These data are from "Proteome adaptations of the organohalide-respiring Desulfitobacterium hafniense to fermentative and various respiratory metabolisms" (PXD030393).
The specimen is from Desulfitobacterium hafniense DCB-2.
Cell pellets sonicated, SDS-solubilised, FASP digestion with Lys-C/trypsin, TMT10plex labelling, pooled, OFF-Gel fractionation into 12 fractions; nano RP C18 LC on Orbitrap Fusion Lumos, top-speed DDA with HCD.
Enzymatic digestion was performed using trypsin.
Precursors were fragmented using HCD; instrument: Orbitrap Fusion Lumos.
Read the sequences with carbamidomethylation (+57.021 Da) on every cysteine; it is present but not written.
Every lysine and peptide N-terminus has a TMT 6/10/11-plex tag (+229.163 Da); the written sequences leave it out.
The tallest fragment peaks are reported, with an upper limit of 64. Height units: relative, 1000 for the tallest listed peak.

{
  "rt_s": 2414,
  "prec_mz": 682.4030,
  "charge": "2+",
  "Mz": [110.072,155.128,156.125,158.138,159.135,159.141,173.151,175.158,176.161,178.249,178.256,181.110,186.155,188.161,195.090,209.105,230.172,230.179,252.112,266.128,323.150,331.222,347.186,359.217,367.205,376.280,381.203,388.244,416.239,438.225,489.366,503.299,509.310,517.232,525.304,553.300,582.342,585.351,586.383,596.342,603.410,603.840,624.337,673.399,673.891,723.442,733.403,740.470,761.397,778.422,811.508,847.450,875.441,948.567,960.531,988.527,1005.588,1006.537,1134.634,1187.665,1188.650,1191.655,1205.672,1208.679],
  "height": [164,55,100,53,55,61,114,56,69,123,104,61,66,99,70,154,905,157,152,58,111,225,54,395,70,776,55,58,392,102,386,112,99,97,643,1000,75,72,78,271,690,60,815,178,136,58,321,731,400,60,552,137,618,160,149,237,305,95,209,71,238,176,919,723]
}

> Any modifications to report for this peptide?
No, there is none to report.

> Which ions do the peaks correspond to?
y1: 376.280
y2: 489.366
y3: 603.410
y4: 740.470
y5: 811.508
y6: 948.567
y7: 1005.588
y7^2: 503.299
b1: 359.217
b2: 416.239
b3: 553.300
b4: 624.337
b5: 761.397
b5^2: 381.203
b6: 875.441
b6^2: 438.225
b7: 988.527
y3-NH3: 586.383
y4-NH3: 723.442
a1: 331.222
a2: 388.244
a3: 525.304
a4: 596.342
a5: 733.403
a6: 847.450
a7: 960.531
parent-H2O^2: 673.399
parent-NH3^2: 673.891
int HA-CO: 181.110
int GH: 195.090
int HA: 209.105
int HN: 252.112
int GHA: 266.128
int AHN: 323.150
Imm-H: 110.072
cleaved tag: 230.172

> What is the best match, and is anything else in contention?
EGHAHNIK
Confidence in the match: 99%

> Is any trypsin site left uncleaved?
Missed sites: 0.

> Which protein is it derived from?
DNA-directed RNA polymerase subunit beta' (rpoC, Q250N9), residues 383 to 390.